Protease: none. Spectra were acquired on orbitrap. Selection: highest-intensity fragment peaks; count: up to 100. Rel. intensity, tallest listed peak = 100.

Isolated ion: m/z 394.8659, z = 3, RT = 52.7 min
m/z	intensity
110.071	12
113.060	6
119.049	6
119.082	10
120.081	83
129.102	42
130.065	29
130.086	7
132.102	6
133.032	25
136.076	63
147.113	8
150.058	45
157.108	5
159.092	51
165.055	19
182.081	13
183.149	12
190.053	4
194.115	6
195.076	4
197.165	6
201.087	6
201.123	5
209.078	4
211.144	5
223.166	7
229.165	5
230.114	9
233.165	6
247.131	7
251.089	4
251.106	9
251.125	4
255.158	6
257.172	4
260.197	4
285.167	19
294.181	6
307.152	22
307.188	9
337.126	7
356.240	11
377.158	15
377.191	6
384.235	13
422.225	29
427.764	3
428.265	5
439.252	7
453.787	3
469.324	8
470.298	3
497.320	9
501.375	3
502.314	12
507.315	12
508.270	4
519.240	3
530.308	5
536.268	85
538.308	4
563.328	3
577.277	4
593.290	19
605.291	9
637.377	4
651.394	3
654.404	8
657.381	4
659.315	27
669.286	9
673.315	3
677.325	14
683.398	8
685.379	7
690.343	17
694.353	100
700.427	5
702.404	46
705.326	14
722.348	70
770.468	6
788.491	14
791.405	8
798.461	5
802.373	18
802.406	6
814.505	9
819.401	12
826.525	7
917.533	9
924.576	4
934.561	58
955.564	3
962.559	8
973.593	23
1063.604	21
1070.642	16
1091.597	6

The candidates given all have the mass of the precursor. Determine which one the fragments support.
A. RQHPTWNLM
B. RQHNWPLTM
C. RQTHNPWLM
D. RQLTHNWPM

Option B, RQHNWPLTM. Compare the matched b and y ions: 4 for A, 7 for B, 2 for C and 2 for D.

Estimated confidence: 99%
Fragment ions: y1+ +M 150.06, y2+ +T 251.11, b2+ +RQ 285.17, b3+ +H 422.23, b4+ +N 536.27, b5+ +W 722.35, b6+ +P 819.40, b4-NH3+ 519.24, b5-NH3+ 705.33, b6-NH3+ 802.37, a2+ 257.17, a4+ 508.27, a5+ 694.35, a6+ 791.41, imm H 110.07, imm W 159.09
Probably co-isolated: RQVLWKLLK/3 at m/z 395.26, with y1+ 147.11, y2+ 260.20, b3+ 384.24, b4+ 497.32, y4+ 501.38, b5+ 683.40, b7+ 924.58